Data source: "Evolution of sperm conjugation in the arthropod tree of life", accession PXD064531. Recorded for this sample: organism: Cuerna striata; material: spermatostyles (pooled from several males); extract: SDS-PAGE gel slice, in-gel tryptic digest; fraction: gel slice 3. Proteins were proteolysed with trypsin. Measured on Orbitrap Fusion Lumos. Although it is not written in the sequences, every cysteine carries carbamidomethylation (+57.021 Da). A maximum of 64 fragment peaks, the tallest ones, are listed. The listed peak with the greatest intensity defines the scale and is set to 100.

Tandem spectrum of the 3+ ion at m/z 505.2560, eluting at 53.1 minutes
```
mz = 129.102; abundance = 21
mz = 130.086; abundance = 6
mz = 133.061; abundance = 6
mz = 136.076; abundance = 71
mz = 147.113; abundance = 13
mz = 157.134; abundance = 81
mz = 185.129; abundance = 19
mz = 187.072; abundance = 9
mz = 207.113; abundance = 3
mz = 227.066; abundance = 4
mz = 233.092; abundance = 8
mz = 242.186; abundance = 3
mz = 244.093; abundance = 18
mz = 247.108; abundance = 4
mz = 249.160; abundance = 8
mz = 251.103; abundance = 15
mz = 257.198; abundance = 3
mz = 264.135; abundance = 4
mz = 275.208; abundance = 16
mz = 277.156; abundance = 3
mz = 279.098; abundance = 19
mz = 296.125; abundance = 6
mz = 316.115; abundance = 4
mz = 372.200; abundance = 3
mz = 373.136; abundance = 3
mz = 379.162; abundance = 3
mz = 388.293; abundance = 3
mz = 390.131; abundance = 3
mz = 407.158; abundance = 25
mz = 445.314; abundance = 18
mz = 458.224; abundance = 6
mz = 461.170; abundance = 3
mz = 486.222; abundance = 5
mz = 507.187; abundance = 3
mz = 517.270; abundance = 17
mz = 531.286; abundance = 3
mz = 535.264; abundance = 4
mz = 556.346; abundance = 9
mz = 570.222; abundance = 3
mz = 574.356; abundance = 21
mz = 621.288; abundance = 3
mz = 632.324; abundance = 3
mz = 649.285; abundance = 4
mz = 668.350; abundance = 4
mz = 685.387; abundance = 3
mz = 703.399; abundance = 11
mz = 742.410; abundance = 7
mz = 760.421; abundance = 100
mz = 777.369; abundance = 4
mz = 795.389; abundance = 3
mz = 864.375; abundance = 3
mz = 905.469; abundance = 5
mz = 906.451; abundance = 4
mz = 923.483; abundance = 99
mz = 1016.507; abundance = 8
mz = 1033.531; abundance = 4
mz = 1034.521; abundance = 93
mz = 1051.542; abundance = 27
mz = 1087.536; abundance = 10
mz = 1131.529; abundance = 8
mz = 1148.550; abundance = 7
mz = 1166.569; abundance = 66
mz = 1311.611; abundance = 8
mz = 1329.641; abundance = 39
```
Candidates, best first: {"ALYDQYGEEGLKK": "confident, 99%"}
PTMs: none
Chemical formula: C68H104N16O23
Precursor error: +0.1 ppm
Bond coverage: 11 of 12
Protein: J domain-containing protein (g.23900, A0A1B6F5N3)
Residues the ladder does not order: A1-L2
Annotation:
* 129.102 = y1-18
* 130.086 = y1-17
* 136.076 = immonium Y
* 147.113 = y1
* 157.134 = a2
* 185.129 = b2
* 187.072 = internal-GE
* 242.186 = internal-LK
* 244.093 = internal-DQ
* 249.160 = internal-LY-28
* 251.103 = internal-YD-28
* 257.198 = y2-18
* 275.208 = y2
* 277.156 = internal-LY
* 279.098 = internal-YD
* 316.115 = internal-GEE
* 372.200 = y7-17(2+)
* 373.136 = internal-GEEG
* 388.293 = y3
* 407.158 = internal-YDQ
* 445.314 = y4
* 517.270 = y9-18(2+)
* 556.346 = y5-18
* 570.222 = internal-YDQY
* 574.356 = y5
* 685.387 = y6-18
* 703.399 = y6
* 742.410 = y7-18
* 760.421 = y7
* 905.469 = y8-18
* 906.451 = y8-17
* 923.483 = y8
* 1033.531 = y9-18
* 1034.521 = y9-17
* 1051.542 = y9
* 1148.550 = y10-18
* 1166.569 = y10
* 1311.611 = y11-18
* 1329.641 = y11